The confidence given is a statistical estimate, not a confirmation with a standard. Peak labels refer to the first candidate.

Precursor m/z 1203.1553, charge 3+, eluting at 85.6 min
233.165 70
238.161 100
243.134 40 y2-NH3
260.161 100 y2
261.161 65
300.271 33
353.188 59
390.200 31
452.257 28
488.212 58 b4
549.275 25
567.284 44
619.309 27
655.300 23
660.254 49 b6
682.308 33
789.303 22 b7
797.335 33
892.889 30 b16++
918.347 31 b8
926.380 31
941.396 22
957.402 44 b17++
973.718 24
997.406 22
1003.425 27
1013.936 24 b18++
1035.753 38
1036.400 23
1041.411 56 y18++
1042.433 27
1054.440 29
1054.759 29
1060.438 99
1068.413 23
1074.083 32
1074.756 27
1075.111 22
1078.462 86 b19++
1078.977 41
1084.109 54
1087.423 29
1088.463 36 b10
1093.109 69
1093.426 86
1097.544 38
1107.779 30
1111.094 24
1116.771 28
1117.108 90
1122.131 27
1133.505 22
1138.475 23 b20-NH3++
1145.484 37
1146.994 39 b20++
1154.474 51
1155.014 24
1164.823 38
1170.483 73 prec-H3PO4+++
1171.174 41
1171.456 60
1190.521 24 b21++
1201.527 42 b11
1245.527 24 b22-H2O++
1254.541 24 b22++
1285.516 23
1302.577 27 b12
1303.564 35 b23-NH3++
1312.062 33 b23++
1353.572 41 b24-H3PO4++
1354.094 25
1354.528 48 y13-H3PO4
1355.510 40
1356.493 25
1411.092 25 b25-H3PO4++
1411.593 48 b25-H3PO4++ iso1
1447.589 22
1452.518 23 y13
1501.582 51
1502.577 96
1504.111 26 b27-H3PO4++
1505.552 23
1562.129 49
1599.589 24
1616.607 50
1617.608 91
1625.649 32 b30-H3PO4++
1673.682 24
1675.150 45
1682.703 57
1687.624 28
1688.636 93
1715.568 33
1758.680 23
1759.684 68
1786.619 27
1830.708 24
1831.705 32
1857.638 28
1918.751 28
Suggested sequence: TRDDGDEEGLLTHSEEELEHSQDT[+79.9663]DADDGALQ (prob. 0.98)
Modifications: phosphorylation on T24
Cleavages seen: 17 of 31
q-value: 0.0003
Protein: RNA-binding protein Raly (RALY, Q9UKM9)
Residues whose order the peaks leave open: T1-D4, G5-D6, G9-L10, H13-S14, T24-A30, L31-Q32

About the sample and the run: The material is from Homo sapiens. Recorded for this sample: strain: Jurkat (CD22BBz CAR clone) co-incubated with NALM6; material: cells; time: 15 min co-incubation; extract: phosphopeptides (TiO2 and Fe-NTA enrichment); fraction: high pH fraction 5. Enzyme used for proteolysis: trypsin. These are HCD spectra acquired on Q Exactive HF-X.